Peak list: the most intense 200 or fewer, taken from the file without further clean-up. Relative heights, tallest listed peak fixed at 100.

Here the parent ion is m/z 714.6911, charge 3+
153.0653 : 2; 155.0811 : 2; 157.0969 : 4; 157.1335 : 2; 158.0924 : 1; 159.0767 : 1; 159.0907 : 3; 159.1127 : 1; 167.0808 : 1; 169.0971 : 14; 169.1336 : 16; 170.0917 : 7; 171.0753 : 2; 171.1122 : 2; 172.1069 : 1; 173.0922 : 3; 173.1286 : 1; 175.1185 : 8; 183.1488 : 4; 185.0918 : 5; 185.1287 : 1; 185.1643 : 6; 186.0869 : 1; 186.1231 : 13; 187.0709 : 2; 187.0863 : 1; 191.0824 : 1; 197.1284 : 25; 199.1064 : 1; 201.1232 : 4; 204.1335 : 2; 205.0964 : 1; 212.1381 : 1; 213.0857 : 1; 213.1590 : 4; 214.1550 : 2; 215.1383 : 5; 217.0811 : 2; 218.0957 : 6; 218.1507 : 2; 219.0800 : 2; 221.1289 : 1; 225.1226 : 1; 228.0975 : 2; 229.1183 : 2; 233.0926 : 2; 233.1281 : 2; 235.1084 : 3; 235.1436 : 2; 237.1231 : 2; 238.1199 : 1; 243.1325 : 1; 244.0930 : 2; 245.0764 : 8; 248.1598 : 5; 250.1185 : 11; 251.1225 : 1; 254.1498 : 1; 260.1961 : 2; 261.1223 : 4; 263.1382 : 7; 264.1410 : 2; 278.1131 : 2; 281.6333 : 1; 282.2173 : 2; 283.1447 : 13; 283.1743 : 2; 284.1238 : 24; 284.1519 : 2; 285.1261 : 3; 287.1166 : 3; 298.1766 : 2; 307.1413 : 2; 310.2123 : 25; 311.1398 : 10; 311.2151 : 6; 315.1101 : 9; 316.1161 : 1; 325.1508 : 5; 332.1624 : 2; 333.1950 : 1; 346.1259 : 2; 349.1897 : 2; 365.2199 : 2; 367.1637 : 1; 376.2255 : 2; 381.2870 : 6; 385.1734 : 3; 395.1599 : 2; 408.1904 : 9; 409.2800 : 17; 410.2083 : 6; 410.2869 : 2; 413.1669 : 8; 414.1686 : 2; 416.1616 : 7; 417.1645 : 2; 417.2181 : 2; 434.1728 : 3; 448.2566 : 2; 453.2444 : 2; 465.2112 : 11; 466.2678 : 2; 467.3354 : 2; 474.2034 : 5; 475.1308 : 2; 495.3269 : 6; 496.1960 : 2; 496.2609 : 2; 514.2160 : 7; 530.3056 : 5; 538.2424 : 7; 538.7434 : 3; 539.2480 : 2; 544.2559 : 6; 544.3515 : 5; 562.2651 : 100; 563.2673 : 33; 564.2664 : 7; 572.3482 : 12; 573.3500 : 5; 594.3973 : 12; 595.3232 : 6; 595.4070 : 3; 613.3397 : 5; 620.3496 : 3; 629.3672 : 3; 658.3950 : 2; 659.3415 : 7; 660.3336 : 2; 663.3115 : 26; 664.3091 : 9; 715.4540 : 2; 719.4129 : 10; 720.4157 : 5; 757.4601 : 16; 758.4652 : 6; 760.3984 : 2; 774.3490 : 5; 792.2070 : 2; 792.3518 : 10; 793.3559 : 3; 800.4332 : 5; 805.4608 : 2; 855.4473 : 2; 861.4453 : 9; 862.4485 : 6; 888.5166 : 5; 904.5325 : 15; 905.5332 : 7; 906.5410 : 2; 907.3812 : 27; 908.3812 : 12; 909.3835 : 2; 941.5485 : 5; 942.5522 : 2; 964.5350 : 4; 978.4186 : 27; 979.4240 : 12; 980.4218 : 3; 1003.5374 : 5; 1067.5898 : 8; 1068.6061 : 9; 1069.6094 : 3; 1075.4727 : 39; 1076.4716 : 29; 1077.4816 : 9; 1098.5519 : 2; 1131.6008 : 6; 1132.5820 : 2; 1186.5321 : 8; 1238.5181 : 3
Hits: {"GKPVIVYFYPADETPGC[Carbamidomethyl]TK": "99%"}
Modified residues: carbamidomethylation on C17
Elemental formula: C99H148N22O29S
Calculated mass: 2141.0503 Da
Cleavages seen: 15 of 18
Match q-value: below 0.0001
Precursor neutral mass: 2141.051 Da
Residues whose order the peaks leave open: G1-K2, V4-I5, T18-K19
Ions assigned: 248.1598: y(2); 408.1904: y(3); 465.2112: y(4); 562.2651: y(5); 281.6333: y(5)(2+); 663.3115: y(6); 332.1624: y(6)(2+); 792.3518: y(7); 907.3812: y(8); 978.4186: y(9); 1075.4727: y(10); 538.2424: y(10)(2+); 186.1231: b(2); 283.1743: b(3); 495.3269: b(5); 594.3973: b(6); 757.4601: b(7); 904.5325: b(8); 1067.5898: b(9); 544.2559: y(5)-H2O; 774.3490: y(7)-H2O; 169.0971: b(2)-NH3; 365.2199: b(4)-NH3; 467.3354: a(5); 155.0811: internal PG; 159.0767: internal AD-CO; 169.1336: internal PV-CO; 171.1122: internal TP-CO; 185.1643: internal VI-CO; 187.0709: internal AD; 197.1284: internal PV; 199.1064: internal TP; 213.1590: internal VI; 217.0811: internal DE-CO; 233.1281: internal YP-CO; 235.1436: internal VY-CO; 245.0764: internal DE; 261.1223: internal YP; 263.1382: internal VY; 283.1447: internal YF-CO; 284.1238: internal PAD; 310.2123: internal PVI; 311.1398: internal YF; 315.1101: internal PGC[Carbamidomethyl]; 316.1161: internal ADE; 346.1259: internal DET; 376.2255: internal IVY; 385.1734: internal ETPG; 409.2800: internal PVIV; 410.2083: internal VYF; 413.1669: internal PADE; 416.1616: internal TPGC[Carbamidomethyl]; 474.2034: internal YFY; 514.2160: internal PADET; 719.4129: internal PVIVYF; 264.1410: internal VY M+1; 285.1261: internal PAD M+1; 311.2151: internal PVI M+1; 410.2869: internal PVIV M+1; 414.1686: internal PADE M+1; 417.1645: internal TPGC[Carbamidomethyl] M+1; 538.7434: y(10)(2+) M+1; 539.2480: y(10)(2+) M+2; 563.2673: y(5) M+1; 564.2664: y(5) M+2; 664.3091: y(6) M+1; 720.4157: internal PVIVYF M+1; 758.4652: b(7) M+1; 793.3559: y(7) M+1; 905.5332: b(8) M+1; 906.5410: b(8) M+2; 908.3812: y(8) M+1; 909.3835: y(8) M+2; 979.4240: y(9) M+1; 980.4218: y(9) M+2; 1076.4716: y(10) M+1; 1077.4816: y(10) M+2

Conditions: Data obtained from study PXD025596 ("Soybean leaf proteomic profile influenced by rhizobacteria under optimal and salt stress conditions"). The sample under study is from Glycine max. Experimental condition: material: leaf; setting: growth chamber, vermiculite; time: 28 days after planting. The proteins were cleaved with trypsin. Run on Q Exactive HF.